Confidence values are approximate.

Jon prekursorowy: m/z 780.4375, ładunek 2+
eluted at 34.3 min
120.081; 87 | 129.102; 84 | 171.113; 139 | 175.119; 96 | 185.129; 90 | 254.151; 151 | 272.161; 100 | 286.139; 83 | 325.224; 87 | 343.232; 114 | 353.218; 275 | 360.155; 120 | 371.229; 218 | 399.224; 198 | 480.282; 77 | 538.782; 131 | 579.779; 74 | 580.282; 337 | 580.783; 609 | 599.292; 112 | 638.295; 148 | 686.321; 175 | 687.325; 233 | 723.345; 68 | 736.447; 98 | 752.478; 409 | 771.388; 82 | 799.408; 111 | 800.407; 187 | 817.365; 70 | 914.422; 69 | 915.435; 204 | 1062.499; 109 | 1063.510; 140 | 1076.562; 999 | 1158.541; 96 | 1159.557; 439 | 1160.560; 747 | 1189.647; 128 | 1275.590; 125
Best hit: LASVIPADEAIGYIK [0.90]
Precursor error: -0.1 ppm; Share of listed intensity explained: 30%; Bonds covered: 5 of 14; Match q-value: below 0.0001; Protein match: Pyruvate flavodoxin/ferredoxin oxidoreductase domain protein (Amuc_0799, B2UQ98); Species: Akkermansia muciniphila; Observed mass: 1558.860 Da
Ion assignments:
m/z 129.102: y1-H2O+
m/z 185.129: b2+
m/z 254.151: b3-H2O+
m/z 272.161: b3+
m/z 343.232: a4+
m/z 353.218: b4-H2O+
m/z 371.229: b4+
m/z 480.282: y4+
m/z 538.782: y10++
m/z 1076.562: y10+
m/z 1189.647: y11+
Apparently also in the isolation window: LGLDPFDLSGETHR (2+), giving b2+ 171.113, y1+ 175.119, b4+ 399.224, y5+ 599.292, y6+ 686.321, y7+ 799.408

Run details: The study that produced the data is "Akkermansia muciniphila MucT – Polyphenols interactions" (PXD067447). Taxon: Akkermansia muciniphila ATCC BAA-835. Protease for the digest: trypsin. How were the spectra acquired? On Orbitrap Exploris 480, using HCD.